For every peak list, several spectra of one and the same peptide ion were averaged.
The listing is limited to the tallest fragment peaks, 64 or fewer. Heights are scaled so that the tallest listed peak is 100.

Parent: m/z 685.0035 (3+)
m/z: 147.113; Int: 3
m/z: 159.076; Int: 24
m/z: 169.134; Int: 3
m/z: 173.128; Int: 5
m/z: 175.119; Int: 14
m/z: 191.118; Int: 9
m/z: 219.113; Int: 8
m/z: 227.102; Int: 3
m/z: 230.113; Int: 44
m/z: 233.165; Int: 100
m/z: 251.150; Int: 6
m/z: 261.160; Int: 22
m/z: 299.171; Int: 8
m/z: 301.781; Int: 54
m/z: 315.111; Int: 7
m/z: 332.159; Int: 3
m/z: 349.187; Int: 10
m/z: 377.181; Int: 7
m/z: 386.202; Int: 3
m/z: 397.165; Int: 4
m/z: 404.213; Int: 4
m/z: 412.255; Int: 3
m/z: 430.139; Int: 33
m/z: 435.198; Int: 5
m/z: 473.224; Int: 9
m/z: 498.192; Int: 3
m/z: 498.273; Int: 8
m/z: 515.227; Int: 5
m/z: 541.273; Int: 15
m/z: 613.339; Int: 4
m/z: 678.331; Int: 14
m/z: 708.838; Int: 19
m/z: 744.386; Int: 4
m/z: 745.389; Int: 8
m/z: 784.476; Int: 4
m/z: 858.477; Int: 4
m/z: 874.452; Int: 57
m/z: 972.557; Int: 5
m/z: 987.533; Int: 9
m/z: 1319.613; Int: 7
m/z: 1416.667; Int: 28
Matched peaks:
147.11	y1
404.21	y3
541.27	y4
678.33	y5
874.45	y7
987.53	y8
1319.61	y11
1416.67	y12
708.84	y12 2+
261.16	b2
386.20	y3-H2O
233.17	a2
159.08	int. TG
191.12	int. AF-CO
219.11	int. AF
230.11	int. TGA
315.11	int. PGC(+57.02)
377.18	int. TGAF
430.14	int. PGC(+57.02)D
Peptide: FITGAFPGC(+57.02)DIPVHHQEK - confident
Monoisotopic mass: 2051.9887 Da | Matched intensity: 71% | Protein match: Glucose-1-phosphatase (agp, P19926) | Location: 124-141 | Residues whose order the peaks leave open: F1-I2, T3-F6, G8-D10, P12-V13, Q16-E17

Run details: Derived from Escherichia coli. Fragment ions were generated by HCD.